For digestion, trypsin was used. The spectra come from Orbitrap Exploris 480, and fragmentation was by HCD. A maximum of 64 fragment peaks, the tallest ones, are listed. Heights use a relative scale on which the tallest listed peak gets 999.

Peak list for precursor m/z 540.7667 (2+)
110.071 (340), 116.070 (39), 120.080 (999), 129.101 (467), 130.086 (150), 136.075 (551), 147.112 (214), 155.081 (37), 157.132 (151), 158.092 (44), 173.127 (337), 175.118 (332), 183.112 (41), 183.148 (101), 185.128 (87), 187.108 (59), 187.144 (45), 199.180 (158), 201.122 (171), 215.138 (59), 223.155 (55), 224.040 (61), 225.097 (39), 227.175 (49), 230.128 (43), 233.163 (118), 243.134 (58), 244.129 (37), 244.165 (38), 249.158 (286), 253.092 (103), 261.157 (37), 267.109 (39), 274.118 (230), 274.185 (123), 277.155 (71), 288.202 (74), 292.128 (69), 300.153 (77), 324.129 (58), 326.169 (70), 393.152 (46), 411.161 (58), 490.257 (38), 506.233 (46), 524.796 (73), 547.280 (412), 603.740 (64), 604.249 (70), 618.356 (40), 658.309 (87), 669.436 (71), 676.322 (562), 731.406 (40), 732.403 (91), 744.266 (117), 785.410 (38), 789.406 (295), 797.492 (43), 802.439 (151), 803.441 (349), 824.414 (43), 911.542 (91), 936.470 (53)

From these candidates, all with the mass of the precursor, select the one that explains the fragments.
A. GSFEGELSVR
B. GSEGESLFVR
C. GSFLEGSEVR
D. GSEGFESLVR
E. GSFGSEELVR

GSFLEGSEVR, candidate C.

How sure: 99%
Annotation: {"120.080": "F immonium", "158.092": "y(1)-NH3", "175.118": "y(1)", "274.118": "b(3)-H2O", "274.185": "y(2)", "292.128": "b(3)", "300.153": "int(LEG)", "490.257": "y(4)", "547.280": "y(5)", "658.309": "y(6)-H2O", "676.322": "y(6)", "789.406": "y(7)", "936.470": "y(8)"}